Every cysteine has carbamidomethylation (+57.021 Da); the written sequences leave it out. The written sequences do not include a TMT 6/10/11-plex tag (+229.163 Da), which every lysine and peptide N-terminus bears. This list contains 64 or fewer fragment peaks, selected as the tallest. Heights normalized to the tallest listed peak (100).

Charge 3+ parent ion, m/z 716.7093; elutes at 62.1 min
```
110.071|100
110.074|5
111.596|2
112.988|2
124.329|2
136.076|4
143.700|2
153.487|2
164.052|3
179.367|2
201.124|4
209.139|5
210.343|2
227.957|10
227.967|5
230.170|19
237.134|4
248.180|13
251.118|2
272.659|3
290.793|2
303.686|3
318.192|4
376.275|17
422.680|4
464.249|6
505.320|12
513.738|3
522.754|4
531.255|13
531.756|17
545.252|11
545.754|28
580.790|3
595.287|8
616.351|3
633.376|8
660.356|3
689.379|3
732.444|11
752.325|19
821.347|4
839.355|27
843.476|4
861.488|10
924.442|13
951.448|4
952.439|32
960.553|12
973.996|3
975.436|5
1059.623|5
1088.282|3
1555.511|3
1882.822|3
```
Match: GCW[Trp->Kynurenin]DSIHVVEVQEK
Estimated confidence: 0.85
Precursor error: -1.2 ppm | Intensity explained: 64% | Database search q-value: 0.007 | Protein: F-actin-capping protein subunit beta (cpb, P48603) | Protein's organism: Drosophila melanogaster | Order not fixed by the main ion series: G1-D4
Assigned peaks: 110.071 [Imm-H]; 952.439 [b6]; 839.355 [b5]; 230.170 [tag ion]; 752.325 [b4]; 376.275 [y1]; 924.442 [a6]; 960.553 [y6]; 505.320 [y2]; 545.252 [b7²⁺]; 732.444 [y4]; 861.488 [y5]; 633.376 [y3]; 209.139 [int(HV-CO)]; 1059.623 [y7]; 237.134 [int(HV)]; 821.347 [b5-H2O]; 201.124 [int(SI)]; 843.476 [y5-H2O]; 616.351 [y3-NH3]

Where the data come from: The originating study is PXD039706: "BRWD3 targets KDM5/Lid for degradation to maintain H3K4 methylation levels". Taxonomy: Drosophila melanogaster. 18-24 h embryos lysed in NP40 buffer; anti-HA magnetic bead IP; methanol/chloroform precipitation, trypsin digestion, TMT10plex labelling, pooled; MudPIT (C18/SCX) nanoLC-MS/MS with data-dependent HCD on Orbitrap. The sample: material: embryos; time: 18-24 h after egg laying; extract: anti-HA immunoprecipitation; mixed conditions: BRWD3-HA IP and Oregon-R control IP, 3 replicates each. Cleaved with trypsin. The peptide ions were fragmented by HCD; the mass spectrometer was Orbitrap Fusion.